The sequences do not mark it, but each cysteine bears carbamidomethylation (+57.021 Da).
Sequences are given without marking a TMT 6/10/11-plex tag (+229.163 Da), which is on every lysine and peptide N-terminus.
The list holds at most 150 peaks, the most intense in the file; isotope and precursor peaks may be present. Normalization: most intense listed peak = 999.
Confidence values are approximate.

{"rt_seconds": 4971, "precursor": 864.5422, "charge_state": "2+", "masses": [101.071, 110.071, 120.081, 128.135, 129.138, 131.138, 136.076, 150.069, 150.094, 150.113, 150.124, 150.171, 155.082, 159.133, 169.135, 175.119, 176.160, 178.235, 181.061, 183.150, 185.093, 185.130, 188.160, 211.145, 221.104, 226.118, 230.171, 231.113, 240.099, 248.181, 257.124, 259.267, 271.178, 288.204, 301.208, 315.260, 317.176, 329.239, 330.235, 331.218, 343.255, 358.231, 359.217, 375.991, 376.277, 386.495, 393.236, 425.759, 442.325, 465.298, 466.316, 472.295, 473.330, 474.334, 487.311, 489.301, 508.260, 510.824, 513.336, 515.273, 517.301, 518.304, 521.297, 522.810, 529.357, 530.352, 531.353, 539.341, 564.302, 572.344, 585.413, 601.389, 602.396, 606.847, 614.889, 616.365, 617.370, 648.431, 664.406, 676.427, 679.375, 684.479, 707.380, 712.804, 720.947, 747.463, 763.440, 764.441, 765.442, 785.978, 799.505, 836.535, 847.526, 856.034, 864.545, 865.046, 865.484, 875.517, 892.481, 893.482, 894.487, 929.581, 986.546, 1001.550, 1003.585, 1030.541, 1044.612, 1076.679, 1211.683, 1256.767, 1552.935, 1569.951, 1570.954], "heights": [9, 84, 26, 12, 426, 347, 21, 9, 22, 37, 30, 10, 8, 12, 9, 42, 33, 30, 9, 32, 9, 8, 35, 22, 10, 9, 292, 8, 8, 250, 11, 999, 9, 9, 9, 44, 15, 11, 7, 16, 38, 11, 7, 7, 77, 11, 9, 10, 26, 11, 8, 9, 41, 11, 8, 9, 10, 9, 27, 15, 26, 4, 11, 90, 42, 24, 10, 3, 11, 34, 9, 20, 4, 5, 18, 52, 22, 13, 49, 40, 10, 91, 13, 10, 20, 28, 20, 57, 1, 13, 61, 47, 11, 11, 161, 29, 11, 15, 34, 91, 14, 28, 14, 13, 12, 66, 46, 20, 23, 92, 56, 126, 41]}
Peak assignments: {"128.135": "reporter ion", "129.138": "reporter ion", "131.138": "reporter ion", "175.119": "y1+", "230.171": "intact tag", "271.178": "y2-NH3+", "288.204": "y2+", "315.260": "a1+", "343.255": "b1+", "522.810": "b5++", "572.344": "b6++", "585.413": "y5+", "664.406": "b8++", "684.479": "y6+", "720.947": "b9++", "799.505": "y7+", "856.034": "precursor-NH3++", "864.545": "precursor++", "865.046": "precursor++ isotope", "929.581": "b4+", "1044.612": "b5+", "1256.767": "b7+"}
What it could be:
1) LNKDDVLAILR: very strong, 99%
Modified residues: only the fixed ones
Molecular formula: C72[13C]8H140N18[15N]2O21
Calculated mass: 1727.0711 Da
Bonds covered: 8 of 10
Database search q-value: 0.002
Protein match: Probable NADH-dependent butanol dehydrogenase 2 (yugK, O05240)

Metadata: organism=Bacillus subtilis PY79. Protease: trypsin. Data were collected on Orbitrap Fusion.